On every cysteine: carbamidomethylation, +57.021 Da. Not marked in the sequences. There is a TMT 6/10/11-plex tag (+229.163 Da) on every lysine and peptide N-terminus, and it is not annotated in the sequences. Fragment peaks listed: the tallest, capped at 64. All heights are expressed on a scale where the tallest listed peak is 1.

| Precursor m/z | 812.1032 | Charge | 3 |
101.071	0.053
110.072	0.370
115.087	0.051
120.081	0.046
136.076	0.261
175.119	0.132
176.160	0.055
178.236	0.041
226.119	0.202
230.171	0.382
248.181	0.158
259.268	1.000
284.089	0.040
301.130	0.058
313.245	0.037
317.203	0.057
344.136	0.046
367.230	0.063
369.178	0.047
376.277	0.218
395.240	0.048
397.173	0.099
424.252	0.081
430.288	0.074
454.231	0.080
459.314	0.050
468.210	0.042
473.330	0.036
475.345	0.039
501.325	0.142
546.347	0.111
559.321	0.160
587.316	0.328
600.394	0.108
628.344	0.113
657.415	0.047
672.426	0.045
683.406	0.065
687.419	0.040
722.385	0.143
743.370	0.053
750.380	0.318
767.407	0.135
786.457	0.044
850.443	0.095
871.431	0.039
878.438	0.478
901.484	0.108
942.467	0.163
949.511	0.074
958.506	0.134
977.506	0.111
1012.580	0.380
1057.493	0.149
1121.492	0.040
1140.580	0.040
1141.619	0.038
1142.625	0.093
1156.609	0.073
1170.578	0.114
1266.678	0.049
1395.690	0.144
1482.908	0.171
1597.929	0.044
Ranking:
1. SIAVGEDGPTHEPVEQLASLR, probability 90%
Theoretical neutral mass: 2433.2703 Da; Error: +7.2 ppm; Bonds covered: 13 of 20; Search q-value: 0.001; From protein: Transketolase (tkt, P45694); Protein positions: 463-483; Neutral mass: 2433.288 Da; Cleavage: one end was not made by the enzyme; Order not shown by the fragments: P9-T10, P13-E15, Q16-L20
Matched peaks: 101.071 imm Q; 110.072 imm H; 175.119 y1+; 230.171 cleaved tag; 317.203 b1+; 430.288 b2+; 454.231 int PVEQ; 473.330 a3+; 501.325 b3+; 600.394 b4+; 657.415 b5+; 687.419 y6+; 767.407 y14++; 786.457 b6+; 901.484 b7+; 958.506 b8+; 1012.580 y9+; 1141.619 y10+; 1156.609 b10+

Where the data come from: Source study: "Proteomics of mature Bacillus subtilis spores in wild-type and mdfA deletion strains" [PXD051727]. Sampled organism(s): Bacillus subtilis PY79. Conditions of this sample: strain: PY79; material: mature spores; extract: high pH reversed-phase peptide fraction; fraction: 2. Cleaved with trypsin. Data were collected on Orbitrap Fusion.